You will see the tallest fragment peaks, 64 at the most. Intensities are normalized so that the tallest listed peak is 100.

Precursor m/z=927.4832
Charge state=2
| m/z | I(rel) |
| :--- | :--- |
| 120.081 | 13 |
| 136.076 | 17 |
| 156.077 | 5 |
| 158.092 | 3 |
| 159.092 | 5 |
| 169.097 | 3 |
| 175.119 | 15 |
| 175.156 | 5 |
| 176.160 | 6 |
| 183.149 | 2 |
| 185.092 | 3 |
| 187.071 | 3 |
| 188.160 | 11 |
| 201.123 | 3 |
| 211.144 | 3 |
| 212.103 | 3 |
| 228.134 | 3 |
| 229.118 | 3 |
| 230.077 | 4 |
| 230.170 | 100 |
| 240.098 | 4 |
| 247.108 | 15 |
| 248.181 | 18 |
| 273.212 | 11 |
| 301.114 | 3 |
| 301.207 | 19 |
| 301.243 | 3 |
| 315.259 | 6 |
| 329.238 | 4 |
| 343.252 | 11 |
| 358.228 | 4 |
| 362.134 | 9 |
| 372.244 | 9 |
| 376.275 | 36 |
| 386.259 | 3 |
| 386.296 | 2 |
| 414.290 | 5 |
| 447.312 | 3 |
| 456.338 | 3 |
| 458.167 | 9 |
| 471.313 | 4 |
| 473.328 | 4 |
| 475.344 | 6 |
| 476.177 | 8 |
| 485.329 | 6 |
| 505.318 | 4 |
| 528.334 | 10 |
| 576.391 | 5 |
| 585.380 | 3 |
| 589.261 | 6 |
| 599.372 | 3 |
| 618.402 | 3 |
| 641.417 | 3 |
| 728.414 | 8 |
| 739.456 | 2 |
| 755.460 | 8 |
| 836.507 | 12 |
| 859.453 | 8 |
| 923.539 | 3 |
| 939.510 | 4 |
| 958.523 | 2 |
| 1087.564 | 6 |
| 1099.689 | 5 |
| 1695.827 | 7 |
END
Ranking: {"(+229.16)-AALNEMVEYVTTQR": 0.99}
Modified residues: a TMT 6/10/11-plex tag on the N-terminus
Mass error: -2.0 ppm
Explained intensity: 40%
Cleavages seen: 9 of 13
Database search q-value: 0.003
Precursor neutral mass: 1852.952 Da
Order taken from the database: Y9-Q13
Fragment matches: 136.08 is imm(Y), 158.09 is y1-NH3, 175.12 is y1, 230.17 is tag ion, 273.21 is a1, 301.21 is b1, 372.24 is b2, 485.33 is b3, 599.37 is b4, 728.41 is b5, 859.45 is b6, 958.52 is b7, 1087.56 is b8

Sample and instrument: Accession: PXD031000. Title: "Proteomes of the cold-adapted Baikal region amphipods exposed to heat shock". Proteolysis: trypsin. The peptides were measured on Q Exactive. The software merged each recognised isotope cluster into one peak at charge 1.